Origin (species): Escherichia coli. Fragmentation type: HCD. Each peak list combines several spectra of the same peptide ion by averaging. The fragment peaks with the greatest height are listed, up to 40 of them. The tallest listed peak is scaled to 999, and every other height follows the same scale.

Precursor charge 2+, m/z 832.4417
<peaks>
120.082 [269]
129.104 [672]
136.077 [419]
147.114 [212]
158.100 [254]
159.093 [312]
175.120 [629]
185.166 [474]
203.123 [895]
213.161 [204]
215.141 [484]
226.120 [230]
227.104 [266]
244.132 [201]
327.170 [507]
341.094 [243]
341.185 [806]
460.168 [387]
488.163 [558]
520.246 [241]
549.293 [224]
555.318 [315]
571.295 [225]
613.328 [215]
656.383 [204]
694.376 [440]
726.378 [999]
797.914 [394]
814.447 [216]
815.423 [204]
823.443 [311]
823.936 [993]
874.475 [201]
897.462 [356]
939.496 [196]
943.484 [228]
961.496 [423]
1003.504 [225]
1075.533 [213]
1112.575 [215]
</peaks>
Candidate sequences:
#1 RSLVEAAFSQLSAER: strong
Modifications: none | Elemental formula: C71H118N22O24 | Order not shown by the fragments: R1-S2, L3-A6, A7-F8, Q10-E14
Assigned peaks: 120.082 imm(F), 175.120 y1, 244.132 b2, 656.383 b6, 823.443 precursor-H2O++, 823.936 precursor-NH3++, 874.475 b8, 943.484 b9-H2O, 961.496 b9